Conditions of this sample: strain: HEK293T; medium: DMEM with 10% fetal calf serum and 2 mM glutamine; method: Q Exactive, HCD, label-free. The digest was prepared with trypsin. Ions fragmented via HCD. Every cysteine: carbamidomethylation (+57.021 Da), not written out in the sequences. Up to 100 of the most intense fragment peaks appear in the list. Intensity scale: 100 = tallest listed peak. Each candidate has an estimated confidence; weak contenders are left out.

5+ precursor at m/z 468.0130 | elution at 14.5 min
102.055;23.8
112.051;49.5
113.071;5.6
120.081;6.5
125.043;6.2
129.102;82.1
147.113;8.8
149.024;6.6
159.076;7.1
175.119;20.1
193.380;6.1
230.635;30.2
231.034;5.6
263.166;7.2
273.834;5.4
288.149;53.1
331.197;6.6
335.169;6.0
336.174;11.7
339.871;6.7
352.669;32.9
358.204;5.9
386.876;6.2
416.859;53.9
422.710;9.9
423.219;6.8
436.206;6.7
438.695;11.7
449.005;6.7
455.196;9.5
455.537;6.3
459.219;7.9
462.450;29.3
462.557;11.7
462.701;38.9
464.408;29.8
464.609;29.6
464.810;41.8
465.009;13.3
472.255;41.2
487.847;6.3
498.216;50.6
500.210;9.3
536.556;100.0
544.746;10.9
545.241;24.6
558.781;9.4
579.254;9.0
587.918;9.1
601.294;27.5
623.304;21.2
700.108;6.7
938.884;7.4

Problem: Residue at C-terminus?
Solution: Arginine, symbol R.

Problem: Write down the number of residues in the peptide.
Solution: Its length is 19 residues.

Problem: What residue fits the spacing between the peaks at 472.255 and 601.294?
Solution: Measured gap 129.039 versus residue mass 129.043: a match to glutamate (E).

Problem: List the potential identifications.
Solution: VRSEEKDEDSERGDEDRER, 99%

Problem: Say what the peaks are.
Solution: 536.556 [y13 3+], 416.859 [y10 3+], 288.149 [y4 2+], 498.216 [y12 3+], 464.810 [prec-NH3 5+ isotope], 472.255 [b4], 352.669 [y5 2+], 230.635 [y3 2+], 464.408 [prec-H2O 5+], 464.609 [prec-NH3 5+], 601.294 [b5], 102.055 [imm E], 175.119 [y1], 465.009 [prec-NH3 5+ 2nd isotope], 438.695 [y7 2+], 544.746 [b9 2+], 422.710 [b7 2+], 455.196 [y11 3+], 587.918 [b15 3+], 579.254 [y14 3+], 938.884 [b16 2+]